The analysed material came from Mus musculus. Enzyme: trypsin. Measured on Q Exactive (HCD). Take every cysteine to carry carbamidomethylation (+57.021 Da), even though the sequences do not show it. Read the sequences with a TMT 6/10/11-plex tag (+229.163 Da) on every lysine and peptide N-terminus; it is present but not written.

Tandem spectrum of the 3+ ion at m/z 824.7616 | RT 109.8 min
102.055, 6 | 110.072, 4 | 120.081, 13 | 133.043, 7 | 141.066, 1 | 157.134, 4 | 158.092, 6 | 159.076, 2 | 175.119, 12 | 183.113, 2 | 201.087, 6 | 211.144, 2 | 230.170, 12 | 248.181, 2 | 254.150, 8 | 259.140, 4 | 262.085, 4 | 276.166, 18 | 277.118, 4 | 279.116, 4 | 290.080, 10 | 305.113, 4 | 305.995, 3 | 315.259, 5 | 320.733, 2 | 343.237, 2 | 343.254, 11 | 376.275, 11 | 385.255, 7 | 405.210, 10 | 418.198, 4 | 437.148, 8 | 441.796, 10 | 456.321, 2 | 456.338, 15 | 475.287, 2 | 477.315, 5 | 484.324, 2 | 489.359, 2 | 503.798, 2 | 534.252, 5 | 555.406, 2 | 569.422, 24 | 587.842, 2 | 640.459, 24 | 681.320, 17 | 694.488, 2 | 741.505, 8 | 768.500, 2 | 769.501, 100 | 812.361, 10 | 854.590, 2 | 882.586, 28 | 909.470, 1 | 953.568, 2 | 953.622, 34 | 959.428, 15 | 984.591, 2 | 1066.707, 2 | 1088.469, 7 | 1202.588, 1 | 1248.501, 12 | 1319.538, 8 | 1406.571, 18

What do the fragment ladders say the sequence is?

The neutral mass of the precursor (m/z 824.7616, 3+) is 2471.263 Da.

y ladder (C-terminus first), start = water + proton (19.018):
y1 175.119: +156.101 = R
y2 276.166: +101.047 = T
y3 405.210: +129.044 = E
y4 534.252: +129.042 = E
y5 681.320: +147.068 = F
y6 812.361: +131.041 = M
y7 959.428: +147.067 = F
y8 1088.469: +129.041 = E
y9 1248.501: +160.032 = C(+57.02)
y10 1319.538: +71.037 = A
y11 1406.571: +87.033 = S
Whole peptide (MH+) minus the last y ion: 1065.70 = an unread stretch

b series, read from the N-terminus, starting from a proton (1.007):
b1 343.254: +342.247 = L/I with the terminal +229.16
b2 456.338: +113.084 = L/I
b3 569.422: +113.084 = L/I
b4 640.459: +71.037 = A
b5 769.501: +129.042 = E
b6 882.586: +113.085 = L/I
b7 953.622: +71.036 = A
b8 1066.707: +113.085 = L/I

The matched sequence, LLIAELAISACEFMFEETR, has a theoretical mass of 2471.264 Da. The mass differences alone cannot distinguish L from I.

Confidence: confident, 99%
Ions assigned:
imm. E: 102.06
imm. F: 120.08
imm. C(cam): 133.04
int. SA-H2O: 141.07
y1-NH3: 158.09
int. SA: 159.08
y1: 175.12
int. AE: 201.09
whole tag: 230.17
y2-NH3: 259.14
int. CE-CO: 262.09
y2: 276.17
int. EF: 277.12
int. FM: 279.12
int. CE: 290.08
a1: 315.26
b1: 343.25
y3: 405.21
int. CEF: 437.15
b2: 456.34
y4: 534.25
b3: 569.42
b4: 640.46
y5: 681.32
a5: 741.51
b5: 769.50
y6: 812.36
a6: 854.59
b6: 882.59
b7: 953.62
y7: 959.43
b8: 1066.71
y8: 1088.47
y9: 1248.50
y10: 1319.54
y11: 1406.57